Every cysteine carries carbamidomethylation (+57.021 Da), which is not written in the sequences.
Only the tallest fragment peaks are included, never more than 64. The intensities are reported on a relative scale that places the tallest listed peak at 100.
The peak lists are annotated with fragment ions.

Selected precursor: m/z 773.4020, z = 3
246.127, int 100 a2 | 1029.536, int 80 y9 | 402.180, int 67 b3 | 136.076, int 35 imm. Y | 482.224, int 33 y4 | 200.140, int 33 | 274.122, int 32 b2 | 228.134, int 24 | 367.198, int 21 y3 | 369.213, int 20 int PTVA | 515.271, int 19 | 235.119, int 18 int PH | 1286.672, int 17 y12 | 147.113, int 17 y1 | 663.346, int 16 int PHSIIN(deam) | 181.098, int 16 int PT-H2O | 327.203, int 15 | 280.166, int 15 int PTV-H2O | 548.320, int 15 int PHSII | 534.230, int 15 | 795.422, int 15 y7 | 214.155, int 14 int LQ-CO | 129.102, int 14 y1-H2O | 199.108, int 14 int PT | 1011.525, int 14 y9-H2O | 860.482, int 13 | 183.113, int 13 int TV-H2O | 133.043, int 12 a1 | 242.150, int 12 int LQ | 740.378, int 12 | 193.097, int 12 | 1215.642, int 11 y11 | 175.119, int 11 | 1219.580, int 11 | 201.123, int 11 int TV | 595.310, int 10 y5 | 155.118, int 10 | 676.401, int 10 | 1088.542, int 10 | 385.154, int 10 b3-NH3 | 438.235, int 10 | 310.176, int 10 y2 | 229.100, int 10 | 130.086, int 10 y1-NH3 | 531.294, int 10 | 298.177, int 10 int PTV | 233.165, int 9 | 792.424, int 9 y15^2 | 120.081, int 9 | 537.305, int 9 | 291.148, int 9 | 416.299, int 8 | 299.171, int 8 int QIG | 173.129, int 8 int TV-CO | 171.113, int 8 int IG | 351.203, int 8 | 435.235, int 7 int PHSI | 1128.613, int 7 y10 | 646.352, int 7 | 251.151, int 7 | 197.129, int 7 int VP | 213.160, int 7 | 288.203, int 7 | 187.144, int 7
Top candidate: CLQIGYPTVASVPHSIIN(deam)GYK
Assignment confidence: confident
Mods: deamidation on N18
Formula: C105H164N26O31S
Calculated monoisotopic mass: 2317.1777 Da
Precursor error: +2.8 ppm
Matched intensity: 70%
Protein: Large ribosomal subunit protein uL10 (RPLP0, P05388)
Residues: 226-246
Organism: Homo sapiens
Observed mass: 2317.184 Da
Residues the ladder does not order: C1-L2, I4-Y6, P7-V9, P13-H14, S15-I16

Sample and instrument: The sample is from Homo sapiens. Sample conditions: clinical group: histologically normal; time: adult; material: monocytes; extract: basic reversed-phase peptide fractionation; method: basic reversed-phase fractionation, LTQ Orbitrap Elite; fraction: 04. Dissociation method: HCD.